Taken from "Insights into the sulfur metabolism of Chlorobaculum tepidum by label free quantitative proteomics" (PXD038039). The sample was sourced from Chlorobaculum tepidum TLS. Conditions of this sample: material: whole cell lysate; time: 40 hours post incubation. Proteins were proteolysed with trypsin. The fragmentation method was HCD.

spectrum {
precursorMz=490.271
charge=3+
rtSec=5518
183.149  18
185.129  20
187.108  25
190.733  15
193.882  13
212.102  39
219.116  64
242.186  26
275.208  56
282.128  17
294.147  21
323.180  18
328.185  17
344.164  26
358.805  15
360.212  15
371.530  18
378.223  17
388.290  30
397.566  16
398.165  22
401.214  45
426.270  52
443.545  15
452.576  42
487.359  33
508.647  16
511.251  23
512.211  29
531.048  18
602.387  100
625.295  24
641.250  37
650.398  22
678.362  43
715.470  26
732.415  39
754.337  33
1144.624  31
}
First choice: IPNGENELDVLKK
Confidence in the match: almost certain, 99%
PTMs: none; Formula: C64H109N17O22; Backbone bonds with an ion: 9 of 12; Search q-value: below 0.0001; Source protein: DUF4295 domain-containing protein (CT1041, Q8KDK6)
Peak assignments:
183.15,a2
275.21,y2
328.19,int. LDV
388.29,y3
398.17,int. PNGE
452.58,y12+++
487.36,y4
511.25,b5
512.21,int. PNGEN
602.39,y5
625.30,b6
641.25,int. PNGENE
678.36,y12++
715.47,y6
754.34,b7
1144.62,y10